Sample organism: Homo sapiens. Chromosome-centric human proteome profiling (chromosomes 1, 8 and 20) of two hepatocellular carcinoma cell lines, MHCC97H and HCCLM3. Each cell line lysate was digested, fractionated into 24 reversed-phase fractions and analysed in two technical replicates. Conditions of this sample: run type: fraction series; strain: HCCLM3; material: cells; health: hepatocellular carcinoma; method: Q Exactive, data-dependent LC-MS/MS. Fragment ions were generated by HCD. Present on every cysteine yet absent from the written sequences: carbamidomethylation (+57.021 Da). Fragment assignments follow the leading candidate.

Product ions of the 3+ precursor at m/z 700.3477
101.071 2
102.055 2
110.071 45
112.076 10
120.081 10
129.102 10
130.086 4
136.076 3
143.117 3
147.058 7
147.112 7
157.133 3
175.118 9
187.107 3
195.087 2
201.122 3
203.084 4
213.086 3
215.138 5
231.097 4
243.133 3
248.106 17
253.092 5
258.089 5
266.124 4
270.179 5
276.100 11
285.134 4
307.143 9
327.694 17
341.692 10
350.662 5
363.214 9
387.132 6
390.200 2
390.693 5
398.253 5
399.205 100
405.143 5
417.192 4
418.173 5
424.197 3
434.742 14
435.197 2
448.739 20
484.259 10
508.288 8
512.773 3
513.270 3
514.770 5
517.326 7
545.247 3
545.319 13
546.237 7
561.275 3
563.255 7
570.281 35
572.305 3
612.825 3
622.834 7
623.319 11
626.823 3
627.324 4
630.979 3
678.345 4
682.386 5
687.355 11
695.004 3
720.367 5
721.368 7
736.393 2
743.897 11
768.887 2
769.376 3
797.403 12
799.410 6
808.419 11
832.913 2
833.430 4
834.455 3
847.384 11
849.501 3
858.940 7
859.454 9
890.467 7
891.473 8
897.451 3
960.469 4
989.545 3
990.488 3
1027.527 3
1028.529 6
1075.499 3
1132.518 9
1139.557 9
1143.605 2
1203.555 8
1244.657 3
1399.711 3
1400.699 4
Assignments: 147.11 (y1 +K) | 307.14 (y2 +C) | 435.20 (y3 +Q) | 563.26 (y4 +Q) | 350.66 (y5²⁺ +H) | 847.38 (y6 +F) | 424.20 (y6²⁺) | 960.47 (y7 +I) | 1075.50 (y8 +D) | 1132.52 (y9 +G) | 1203.56 (y10 +A) | 398.25 (b3 +RLQ) | 545.32 (b4 +F) | 341.69 (b5²⁺ +H) | 797.40 (b6 +D) | 399.21 (b6²⁺) | 448.74 (b7²⁺ +V) | 484.26 (b8²⁺ +A) | 512.77 (b9²⁺ +G) | 1139.56 (b10 +D) | 570.28 (b10²⁺) | 626.82 (b11²⁺ +I) | 1399.71 (b12 +F) | 768.89 (b13²⁺ +H) | 832.91 (b14²⁺ +Q) | 129.10 (y1-H2O) | 130.09 (y1-NH3) | 417.19 (y3-H2O) | 418.17 (y3-NH3) | 545.25 (y4-H2O) | 546.24 (y4-NH3) | 390.20 (b6-H2O²⁺) | 390.69 (b6-NH3²⁺) | 561.28 (b10-H2O²⁺) | 517.33 (a4) | 253.09 (int(HD)) | 266.12 (int(HQ)) | 285.13 (int(FH)) | 101.07 (imm Q) | 110.07 (imm H) | 120.08 (imm F) | 513.27 (b9²⁺+i) | 627.32 (b11²⁺+i)
Likeliest peptide: RLQFHDVAGDIFHQQCK
Match confidence: very high, 99%
Also possible: n/a
Explained intensity: 56%
Bond coverage: 14 of 16
From protein: Glucose-6-phosphate 1-dehydrogenase (G6PD, P11413)
Protein positions: 370-386
Taxon: Homo sapiens
Order not shown by the fragments: R1-Q3